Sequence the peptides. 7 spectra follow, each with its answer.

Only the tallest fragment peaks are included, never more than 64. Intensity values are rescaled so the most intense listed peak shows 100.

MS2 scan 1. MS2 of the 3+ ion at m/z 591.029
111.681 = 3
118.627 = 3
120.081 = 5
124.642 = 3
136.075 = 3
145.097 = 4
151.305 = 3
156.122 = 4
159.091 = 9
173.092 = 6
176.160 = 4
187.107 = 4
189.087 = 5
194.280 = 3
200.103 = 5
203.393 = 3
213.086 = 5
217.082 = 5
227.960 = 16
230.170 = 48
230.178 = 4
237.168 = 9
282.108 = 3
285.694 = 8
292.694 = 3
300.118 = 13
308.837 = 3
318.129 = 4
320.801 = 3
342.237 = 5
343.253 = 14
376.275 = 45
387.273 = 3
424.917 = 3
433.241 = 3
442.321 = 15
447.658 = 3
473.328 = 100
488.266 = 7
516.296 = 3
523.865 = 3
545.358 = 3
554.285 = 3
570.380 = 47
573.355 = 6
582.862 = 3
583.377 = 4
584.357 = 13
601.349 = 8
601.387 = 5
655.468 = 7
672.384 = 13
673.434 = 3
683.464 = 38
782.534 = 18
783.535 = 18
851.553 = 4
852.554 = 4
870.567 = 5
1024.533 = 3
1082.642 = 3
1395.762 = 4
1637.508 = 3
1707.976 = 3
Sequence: (tmt)-IVQLVSETAQPK(tmt) (confident, 99%)
PTMs: a TMT 6/10/11-plex tag on the N-terminus and a TMT 6/10/11-plex tag on K12; Calculated mass: 1770.0657 Da
Peak identities:
111.681 = 3 = ?
118.627 = 3 = ?
120.081 = 5 = ?
124.642 = 3 = ?
136.075 = 3 = ?
145.097 = 4 = int TA-28
151.305 = 3 = ?
156.122 = 4 = ?
159.091 = 9 = ?
173.092 = 6 = int TA
176.160 = 4 = ?
187.107 = 4 = int VS
189.087 = 5 = int SE-28
194.280 = 3 = ?
200.103 = 5 = int AQ
203.393 = 3 = ?
213.086 = 5 = ?
217.082 = 5 = int SE
227.960 = 16 = ?
230.170 = 48 = cleaved tag
230.178 = 4 = ?
237.168 = 9 = y2^2+
282.108 = 3 = ?
285.694 = 8 = ?
292.694 = 3 = ?
300.118 = 13 = int SET-18
308.837 = 3 = ?
318.129 = 4 = int SET
320.801 = 3 = ?
342.237 = 5 = ?
343.253 = 14 = b1
376.275 = 45 = y1
387.273 = 3 = ?
424.917 = 3 = ?
433.241 = 3 = ?
442.321 = 15 = b2
447.658 = 3 = ?
473.328 = 100 = y2
488.266 = 7 = ?
516.296 = 3 = ?
523.865 = 3 = ?
545.358 = 3 = ?
554.285 = 3 = ?
570.380 = 47 = b3
573.355 = 6 = ?
582.862 = 3 = ?
583.377 = 4 = y3-18
584.357 = 13 = y3-17
601.349 = 8 = y9^2+
601.387 = 5 = y3
655.468 = 7 = a4
672.384 = 13 = ?
673.434 = 3 = ?
683.464 = 38 = b4
782.534 = 18 = b5
783.535 = 18 = ?
851.553 = 4 = b6-18
852.554 = 4 = b6-18 isotope
870.567 = 5 = ?
1024.533 = 3 = ?
1082.642 = 3 = ?
1395.762 = 4 = ?
1637.508 = 3 = ?
1707.976 = 3 = ?

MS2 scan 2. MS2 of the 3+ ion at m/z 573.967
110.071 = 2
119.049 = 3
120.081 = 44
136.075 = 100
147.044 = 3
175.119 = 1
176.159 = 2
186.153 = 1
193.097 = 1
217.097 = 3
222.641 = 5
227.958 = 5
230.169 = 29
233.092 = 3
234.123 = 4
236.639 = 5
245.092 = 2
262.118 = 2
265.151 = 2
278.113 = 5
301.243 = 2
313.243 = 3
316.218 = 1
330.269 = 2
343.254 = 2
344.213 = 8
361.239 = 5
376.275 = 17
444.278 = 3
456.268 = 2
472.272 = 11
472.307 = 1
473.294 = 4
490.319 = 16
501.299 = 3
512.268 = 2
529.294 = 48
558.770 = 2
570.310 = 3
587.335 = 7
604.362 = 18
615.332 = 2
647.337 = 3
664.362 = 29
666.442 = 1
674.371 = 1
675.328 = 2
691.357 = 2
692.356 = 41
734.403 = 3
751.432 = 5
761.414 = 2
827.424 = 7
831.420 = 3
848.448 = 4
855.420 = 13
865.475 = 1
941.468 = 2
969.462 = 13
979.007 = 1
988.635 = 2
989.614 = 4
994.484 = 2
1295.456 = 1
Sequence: (tmt)-NQGYYNFNNK(tmt) (confident, 99%)
PTMs: a TMT 6/10/11-plex tag on the N-terminus and a TMT 6/10/11-plex tag on K10; Calculated mass: 1718.8782 Da
Peak identities:
110.071 = 2 = ?
119.049 = 3 = ?
120.081 = 44 = F immonium
136.075 = 100 = Y immonium
147.044 = 3 = ?
175.119 = 1 = ?
176.159 = 2 = ?
186.153 = 1 = ?
193.097 = 1 = ?
217.097 = 3 = ?
222.641 = 5 = ?
227.958 = 5 = ?
230.169 = 29 = cleaved tag
233.092 = 3 = ?
234.123 = 4 = int NF-28
236.639 = 5 = ?
245.092 = 2 = ?
262.118 = 2 = int NF
265.151 = 2 = ?
278.113 = 5 = int YN
301.243 = 2 = ?
313.243 = 3 = ?
316.218 = 1 = a1
330.269 = 2 = ?
343.254 = 2 = ?
344.213 = 8 = b1
361.239 = 5 = ?
376.275 = 17 = y1
444.278 = 3 = a2
456.268 = 2 = ?
472.272 = 11 = b2
472.307 = 1 = y2-18
473.294 = 4 = y2-17
490.319 = 16 = y2
501.299 = 3 = a3
512.268 = 2 = b3-17
529.294 = 48 = b3
558.770 = 2 = ?
570.310 = 3 = ?
587.335 = 7 = y3-17
604.362 = 18 = y3
615.332 = 2 = ?
647.337 = 3 = ?
664.362 = 29 = a4
666.442 = 1 = ?
674.371 = 1 = ?
675.328 = 2 = b4-17
691.357 = 2 = ?
692.356 = 41 = b4
734.403 = 3 = y4-17
751.432 = 5 = y4
761.414 = 2 = ?
827.424 = 7 = a5
831.420 = 3 = ?
848.448 = 4 = y5-17
855.420 = 13 = b5
865.475 = 1 = y5
941.468 = 2 = a6
969.462 = 13 = b6
979.007 = 1 = ?
988.635 = 2 = ?
989.614 = 4 = ?
994.484 = 2 = ?
1295.456 = 1 = ?

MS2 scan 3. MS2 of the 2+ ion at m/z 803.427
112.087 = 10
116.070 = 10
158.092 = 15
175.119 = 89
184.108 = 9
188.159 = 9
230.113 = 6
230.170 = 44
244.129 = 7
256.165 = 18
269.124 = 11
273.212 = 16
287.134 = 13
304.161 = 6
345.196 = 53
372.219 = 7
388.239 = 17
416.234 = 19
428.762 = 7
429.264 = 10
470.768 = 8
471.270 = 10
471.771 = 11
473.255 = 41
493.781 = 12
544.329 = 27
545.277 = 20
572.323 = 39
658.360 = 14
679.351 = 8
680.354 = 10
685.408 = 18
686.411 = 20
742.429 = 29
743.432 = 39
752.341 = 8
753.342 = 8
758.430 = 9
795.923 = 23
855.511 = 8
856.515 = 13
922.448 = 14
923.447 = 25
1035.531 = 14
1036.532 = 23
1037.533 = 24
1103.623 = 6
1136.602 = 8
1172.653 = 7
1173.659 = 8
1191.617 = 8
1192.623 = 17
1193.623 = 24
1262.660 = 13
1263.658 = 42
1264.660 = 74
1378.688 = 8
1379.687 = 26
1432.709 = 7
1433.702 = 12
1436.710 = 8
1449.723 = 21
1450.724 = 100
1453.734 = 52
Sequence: (tmt)-DAGVLGLSSAAMER (confident, 99%)
PTMs: a TMT 6/10/11-plex tag on the N-terminus; Calculated mass: 1604.8395 Da
Peak identities:
112.087 = 10 = R-17 immonium
116.070 = 10 = ?
158.092 = 15 = y1-17
175.119 = 89 = y1
184.108 = 9 = ?
188.159 = 9 = ?
230.113 = 6 = int SAA
230.170 = 44 = cleaved tag
244.129 = 7 = ?
256.165 = 18 = ?
269.124 = 11 = ?
273.212 = 16 = ?
287.134 = 13 = y2-17
304.161 = 6 = y2
345.196 = 53 = b1
372.219 = 7 = ?
388.239 = 17 = a2
416.234 = 19 = b2
428.762 = 7 = ?
429.264 = 10 = ?
470.768 = 8 = ?
471.270 = 10 = ?
471.771 = 11 = ?
473.255 = 41 = b3
493.781 = 12 = ?
544.329 = 27 = a4
545.277 = 20 = ?
572.323 = 39 = b4
658.360 = 14 = ?
679.351 = 8 = ?
680.354 = 10 = ?
685.408 = 18 = b5
686.411 = 20 = ?
742.429 = 29 = b6
743.432 = 39 = ?
752.341 = 8 = ?
753.342 = 8 = ?
758.430 = 9 = ?
795.923 = 23 = ?
855.511 = 8 = b7
856.515 = 13 = ?
922.448 = 14 = ?
923.447 = 25 = ?
1035.531 = 14 = ?
1036.532 = 23 = ?
1037.533 = 24 = ?
1103.623 = 6 = ?
1136.602 = 8 = ?
1172.653 = 7 = ?
1173.659 = 8 = ?
1191.617 = 8 = ?
1192.623 = 17 = ?
1193.623 = 24 = ?
1262.660 = 13 = ?
1263.658 = 42 = ?
1264.660 = 74 = ?
1378.688 = 8 = ?
1379.687 = 26 = ?
1432.709 = 7 = ?
1433.702 = 12 = ?
1436.710 = 8 = ?
1449.723 = 21 = ?
1450.724 = 100 = ?
1453.734 = 52 = ?

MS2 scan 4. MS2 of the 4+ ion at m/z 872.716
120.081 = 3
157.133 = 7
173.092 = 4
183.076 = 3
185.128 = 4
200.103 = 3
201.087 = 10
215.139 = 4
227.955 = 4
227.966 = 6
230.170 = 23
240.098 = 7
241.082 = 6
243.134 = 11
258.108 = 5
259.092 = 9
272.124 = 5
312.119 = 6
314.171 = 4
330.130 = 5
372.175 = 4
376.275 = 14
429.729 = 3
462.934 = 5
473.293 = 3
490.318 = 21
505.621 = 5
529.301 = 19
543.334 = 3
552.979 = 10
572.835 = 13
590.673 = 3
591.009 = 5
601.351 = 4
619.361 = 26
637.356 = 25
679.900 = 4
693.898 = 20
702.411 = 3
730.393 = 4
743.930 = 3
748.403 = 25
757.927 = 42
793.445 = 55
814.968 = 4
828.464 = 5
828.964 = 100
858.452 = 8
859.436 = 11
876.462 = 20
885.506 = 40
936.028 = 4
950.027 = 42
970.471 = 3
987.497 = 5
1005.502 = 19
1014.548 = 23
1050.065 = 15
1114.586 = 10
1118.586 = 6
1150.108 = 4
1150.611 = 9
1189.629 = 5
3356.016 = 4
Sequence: (tmt)-LEAEK(tmt)DELQAALEEAEAALEQEENK(tmt) (confident, 99%)
PTMs: a TMT 6/10/11-plex tag on the N-terminus, a TMT 6/10/11-plex tag on K5 and a TMT 6/10/11-plex tag on K25; Calculated mass: 3486.8186 Da
Peak identities:
120.081 = 3 = ?
157.133 = 7 = int AL-28
173.092 = 4 = int EA-28
183.076 = 3 = int EA-18
185.128 = 4 = int AL
200.103 = 3 = int QA
201.087 = 10 = int EA
215.139 = 4 = int EL-28
227.955 = 4 = ?
227.966 = 6 = ?
230.170 = 23 = cleaved tag
240.098 = 7 = int EQ-18
241.082 = 6 = int EE-18
243.134 = 11 = int EL
258.108 = 5 = int EQ
259.092 = 9 = int EE
272.124 = 5 = int AEA
312.119 = 6 = int EAE-18
314.171 = 4 = int ALE
330.130 = 5 = int EAE
372.175 = 4 = int LEE
376.275 = 14 = y1
429.729 = 3 = y5-18^2+
462.934 = 5 = ?
473.293 = 3 = y2-17
490.318 = 21 = y2
505.621 = 5 = ?
529.301 = 19 = ?
543.334 = 3 = b3
552.979 = 10 = ?
572.835 = 13 = b6^2+
590.673 = 3 = ?
591.009 = 5 = ?
601.351 = 4 = y3-18
619.361 = 26 = y3
637.356 = 25 = b7^2+
679.900 = 4 = ?
693.898 = 20 = b8^2+
702.411 = 3 = ?
730.393 = 4 = y4-18
743.930 = 3 = ?
748.403 = 25 = y4
757.927 = 42 = b9^2+
793.445 = 55 = b10^2+
814.968 = 4 = ?
828.464 = 5 = ?
828.964 = 100 = b11^2+
858.452 = 8 = y5-18
859.436 = 11 = y5-17
876.462 = 20 = y5
885.506 = 40 = b12^2+
936.028 = 4 = ?
950.027 = 42 = b13^2+
970.471 = 3 = ?
987.497 = 5 = y16^2+
1005.502 = 19 = y6
1014.548 = 23 = b14^2+
1050.065 = 15 = b15^2+
1114.586 = 10 = b16^2+
1118.586 = 6 = y7
1150.108 = 4 = b17^2+
1150.611 = 9 = b17^2+ isotope
1189.629 = 5 = y8
3356.016 = 4 = ?

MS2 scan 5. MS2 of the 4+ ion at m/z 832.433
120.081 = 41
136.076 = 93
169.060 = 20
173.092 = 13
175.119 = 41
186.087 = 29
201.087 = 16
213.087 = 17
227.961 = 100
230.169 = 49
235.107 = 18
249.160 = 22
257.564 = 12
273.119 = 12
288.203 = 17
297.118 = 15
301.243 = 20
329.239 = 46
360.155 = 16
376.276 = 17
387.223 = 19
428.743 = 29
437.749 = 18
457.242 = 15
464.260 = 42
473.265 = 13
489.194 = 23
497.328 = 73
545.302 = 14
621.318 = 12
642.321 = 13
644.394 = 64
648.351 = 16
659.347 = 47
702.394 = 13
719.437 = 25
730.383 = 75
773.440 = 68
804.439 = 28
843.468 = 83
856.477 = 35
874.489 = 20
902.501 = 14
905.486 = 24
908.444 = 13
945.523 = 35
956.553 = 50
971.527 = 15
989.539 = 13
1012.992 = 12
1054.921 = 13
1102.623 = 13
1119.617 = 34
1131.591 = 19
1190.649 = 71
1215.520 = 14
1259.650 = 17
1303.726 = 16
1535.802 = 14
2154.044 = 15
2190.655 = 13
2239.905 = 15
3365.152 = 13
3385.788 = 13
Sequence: (tmt)-VPAFETAEGQYLSESNAIAYLLANEQLR (confident, 99%)
PTMs: a TMT 6/10/11-plex tag on the N-terminus; Calculated mass: 3325.7033 Da
Peak identities:
120.081 = 41 = F immonium
136.076 = 93 = Y immonium
169.060 = 20 = ?
173.092 = 13 = int TA
175.119 = 41 = y1
186.087 = 29 = int GQ
201.087 = 16 = int AE
213.087 = 17 = ?
227.961 = 100 = ?
230.169 = 49 = cleaved tag
235.107 = 18 = int AY
249.160 = 22 = ?
257.564 = 12 = ?
273.119 = 12 = int SNA
288.203 = 17 = y2
297.118 = 15 = ?
301.243 = 20 = a1
329.239 = 46 = b1
360.155 = 16 = ?
376.276 = 17 = ?
387.223 = 19 = ?
428.743 = 29 = ?
437.749 = 18 = ?
457.242 = 15 = ?
464.260 = 42 = ?
473.265 = 13 = ?
489.194 = 23 = ?
497.328 = 73 = b3
545.302 = 14 = y4
621.318 = 12 = ?
642.321 = 13 = y5-17
644.394 = 64 = b4
648.351 = 16 = ?
659.347 = 47 = y5
702.394 = 13 = ?
719.437 = 25 = ?
730.383 = 75 = y6
773.440 = 68 = b5
804.439 = 28 = ?
843.468 = 83 = y7
856.477 = 35 = b6-18
874.489 = 20 = b6
902.501 = 14 = ?
905.486 = 24 = ?
908.444 = 13 = ?
945.523 = 35 = b7
956.553 = 50 = y8
971.527 = 15 = ?
989.539 = 13 = ?
1012.992 = 12 = ?
1054.921 = 13 = ?
1102.623 = 13 = ?
1119.617 = 34 = y9
1131.591 = 19 = b9
1190.649 = 71 = y10
1215.520 = 14 = ?
1259.650 = 17 = b10
1303.726 = 16 = y11
1535.802 = 14 = b12
2154.044 = 15 = ?
2190.655 = 13 = ?
2239.905 = 15 = ?
3365.152 = 13 = ?
3385.788 = 13 = ?

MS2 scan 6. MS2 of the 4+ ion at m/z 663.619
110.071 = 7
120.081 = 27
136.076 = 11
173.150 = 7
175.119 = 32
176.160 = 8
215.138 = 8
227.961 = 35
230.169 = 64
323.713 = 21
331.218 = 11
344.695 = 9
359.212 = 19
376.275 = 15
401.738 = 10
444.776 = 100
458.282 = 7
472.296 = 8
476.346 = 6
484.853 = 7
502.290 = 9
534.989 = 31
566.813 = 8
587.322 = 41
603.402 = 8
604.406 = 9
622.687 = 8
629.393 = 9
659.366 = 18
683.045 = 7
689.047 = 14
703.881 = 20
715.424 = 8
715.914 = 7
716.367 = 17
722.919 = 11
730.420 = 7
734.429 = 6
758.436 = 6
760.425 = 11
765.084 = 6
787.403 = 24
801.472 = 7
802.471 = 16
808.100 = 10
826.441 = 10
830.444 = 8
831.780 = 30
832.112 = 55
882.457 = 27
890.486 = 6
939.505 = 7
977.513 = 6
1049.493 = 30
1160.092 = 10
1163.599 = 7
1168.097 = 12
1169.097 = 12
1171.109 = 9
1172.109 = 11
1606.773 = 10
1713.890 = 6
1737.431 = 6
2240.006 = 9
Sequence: (tmt)-ELDEAFDK(tmt)IEDLENK(tmt)R (confident, 99%)
PTMs: a TMT 6/10/11-plex tag on the N-terminus, a TMT 6/10/11-plex tag on K8 and a TMT 6/10/11-plex tag on K15; Calculated mass: 2650.4422 Da
Peak identities:
110.071 = 7 = ?
120.081 = 27 = F immonium
136.076 = 11 = ?
173.150 = 7 = ?
175.119 = 32 = y1
176.160 = 8 = ?
215.138 = 8 = ?
227.961 = 35 = ?
230.169 = 64 = cleaved tag
323.713 = 21 = y3^2+
331.218 = 11 = a1
344.695 = 9 = ?
359.212 = 19 = b1
376.275 = 15 = ?
401.738 = 10 = ?
444.776 = 100 = y5^2+
458.282 = 7 = ?
472.296 = 8 = b2
476.346 = 6 = ?
484.853 = 7 = ?
502.290 = 9 = y6^2+
534.989 = 31 = y9^3+
566.813 = 8 = y7^2+
587.322 = 41 = b3
603.402 = 8 = ?
604.406 = 9 = ?
622.687 = 8 = ?
629.393 = 9 = y3-17
659.366 = 18 = prec-17^4+
683.045 = 7 = ?
689.047 = 14 = y13^3+
703.881 = 20 = b8^2+
715.424 = 8 = ?
715.914 = 7 = ?
716.367 = 17 = b4
722.919 = 11 = ?
730.420 = 7 = ?
734.429 = 6 = ?
758.436 = 6 = y4-17
760.425 = 11 = b9^2+
765.084 = 6 = y15^3+
787.403 = 24 = b5
801.472 = 7 = ?
802.471 = 16 = ?
808.100 = 10 = ?
826.441 = 10 = ?
830.444 = 8 = ?
831.780 = 30 = ?
832.112 = 55 = ?
882.457 = 27 = b11^2+
890.486 = 6 = ?
939.505 = 7 = ?
977.513 = 6 = ?
1049.493 = 30 = b7
1160.092 = 10 = ?
1163.599 = 7 = ?
1168.097 = 12 = ?
1169.097 = 12 = ?
1171.109 = 9 = ?
1172.109 = 11 = ?
1606.773 = 10 = ?
1713.890 = 6 = ?
1737.431 = 6 = ?
2240.006 = 9 = ?

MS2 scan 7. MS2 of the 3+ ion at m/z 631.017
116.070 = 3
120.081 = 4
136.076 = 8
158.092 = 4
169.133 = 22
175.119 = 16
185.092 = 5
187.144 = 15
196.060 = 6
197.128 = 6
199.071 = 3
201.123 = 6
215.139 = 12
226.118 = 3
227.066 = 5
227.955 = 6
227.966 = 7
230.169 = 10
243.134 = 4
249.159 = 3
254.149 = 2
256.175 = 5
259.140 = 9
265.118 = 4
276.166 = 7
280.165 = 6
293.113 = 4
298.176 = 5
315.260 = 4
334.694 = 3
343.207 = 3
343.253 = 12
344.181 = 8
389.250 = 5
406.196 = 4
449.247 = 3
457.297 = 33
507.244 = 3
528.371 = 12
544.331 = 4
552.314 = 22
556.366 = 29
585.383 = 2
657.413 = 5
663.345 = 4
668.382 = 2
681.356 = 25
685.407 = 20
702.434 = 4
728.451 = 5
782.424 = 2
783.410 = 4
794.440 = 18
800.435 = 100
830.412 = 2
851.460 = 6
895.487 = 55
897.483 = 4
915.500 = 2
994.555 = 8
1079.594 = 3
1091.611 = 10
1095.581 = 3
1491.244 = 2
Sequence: (tmt)-LNVEDPVTLEYITR (confident, 99%)
PTMs: a TMT 6/10/11-plex tag on the N-terminus; Calculated mass: 1890.0301 Da
Peak identities:
116.070 = 3 = ?
120.081 = 4 = ?
136.076 = 8 = Y immonium
158.092 = 4 = y1-17
169.133 = 22 = int PV-28
175.119 = 16 = y1
185.092 = 5 = ?
187.144 = 15 = int TL-28
196.060 = 6 = ?
197.128 = 6 = int PV
199.071 = 3 = ?
201.123 = 6 = int VT
215.139 = 12 = int TL
226.118 = 3 = ?
227.066 = 5 = ?
227.955 = 6 = ?
227.966 = 7 = ?
230.169 = 10 = cleaved tag
243.134 = 4 = int LE
249.159 = 3 = ?
254.149 = 2 = ?
256.175 = 5 = ?
259.140 = 9 = y2-17
265.118 = 4 = int EY-28
276.166 = 7 = y2
280.165 = 6 = int PVT-18
293.113 = 4 = int EY
298.176 = 5 = int PVT
315.260 = 4 = a1
334.694 = 3 = ?
343.207 = 3 = ?
343.253 = 12 = b1
344.181 = 8 = int TLE
389.250 = 5 = y3
406.196 = 4 = int LEY
449.247 = 3 = ?
457.297 = 33 = b2
507.244 = 3 = int TLEY
528.371 = 12 = a3
544.331 = 4 = ?
552.314 = 22 = y4
556.366 = 29 = b3
585.383 = 2 = ?
657.413 = 5 = a4
663.345 = 4 = y5-18
668.382 = 2 = b4-17
681.356 = 25 = y5
685.407 = 20 = b4
702.434 = 4 = ?
728.451 = 5 = ?
782.424 = 2 = b5-18
783.410 = 4 = b5-17
794.440 = 18 = y6
800.435 = 100 = b5
830.412 = 2 = ?
851.460 = 6 = ?
895.487 = 55 = y7
897.483 = 4 = b6
915.500 = 2 = ?
994.555 = 8 = y8
1079.594 = 3 = b8-18
1091.611 = 10 = y9
1095.581 = 3 = ?
1491.244 = 2 = ?

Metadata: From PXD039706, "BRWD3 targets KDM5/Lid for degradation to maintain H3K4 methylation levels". The sample analysed here came from Drosophila melanogaster. The study asks how the Cul4-DDB1 substrate receptor BRWD3 controls H3K4 methylation in Drosophila. Anti-HA immunoprecipitates from embryos expressing BRWD3-HA and from Oregon-R control embryos (three biological replicates each) were TMT-labelled, pooled and analysed together to find BRWD3 interactors. The sample: material: embryos; time: 18-24 h after egg laying; extract: anti-HA immunoprecipitation; mixed conditions: BRWD3-HA IP and Oregon-R control IP, 3 replicates each. Proteolytic enzyme: trypsin. Spectra were recorded on Orbitrap Fusion using HCD fragmentation.